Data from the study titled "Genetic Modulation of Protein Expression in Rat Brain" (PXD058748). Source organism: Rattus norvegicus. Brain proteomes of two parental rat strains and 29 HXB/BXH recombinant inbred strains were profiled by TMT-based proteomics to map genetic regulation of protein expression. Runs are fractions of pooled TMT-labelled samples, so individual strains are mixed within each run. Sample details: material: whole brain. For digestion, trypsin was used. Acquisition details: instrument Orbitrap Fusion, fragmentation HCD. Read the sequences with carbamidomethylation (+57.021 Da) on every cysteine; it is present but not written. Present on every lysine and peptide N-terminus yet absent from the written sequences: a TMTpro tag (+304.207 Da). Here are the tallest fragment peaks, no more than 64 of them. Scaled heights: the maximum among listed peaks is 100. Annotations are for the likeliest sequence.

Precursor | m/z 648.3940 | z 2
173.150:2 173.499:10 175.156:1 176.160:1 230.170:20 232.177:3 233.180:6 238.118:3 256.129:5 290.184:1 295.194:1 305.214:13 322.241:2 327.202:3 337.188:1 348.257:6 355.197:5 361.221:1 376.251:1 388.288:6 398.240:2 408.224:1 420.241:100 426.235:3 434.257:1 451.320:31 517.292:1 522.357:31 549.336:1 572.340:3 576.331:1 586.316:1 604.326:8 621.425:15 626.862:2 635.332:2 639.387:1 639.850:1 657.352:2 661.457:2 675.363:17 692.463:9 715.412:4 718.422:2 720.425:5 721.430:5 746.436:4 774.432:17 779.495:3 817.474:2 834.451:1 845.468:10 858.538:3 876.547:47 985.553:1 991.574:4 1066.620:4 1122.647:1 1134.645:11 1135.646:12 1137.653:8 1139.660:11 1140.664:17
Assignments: 451.320 y1 +K | 522.357 y2 +A | 621.425 y3 +V | 692.463 y4 +A | 779.495 y5 +S | 876.547 y6 +P | 420.241 b1 +D | 517.292 b2 +P | 604.326 b3 +S | 675.363 b4 +A | 774.432 b5 +V | 845.468 b6 +A | 858.538 y6-H2O | 586.316 b3-H2O | 657.352 b4-H2O | 576.331 a3 | 746.436 a5 | 817.474 a6 | 639.387 p-H2O(2+) | 238.118 PSA-H2O internal | 256.129 PSA internal | 355.197 PSAV internal | 426.235 PSAVA internal | 305.214 cleaved tag
Interpretation: DPSAVAK (0.99)
Calculated mass: 1294.7742 Da
Cleavages seen: 6 of 6
Taxon: Rattus norvegicus
Measured neutral mass: 1294.773 Da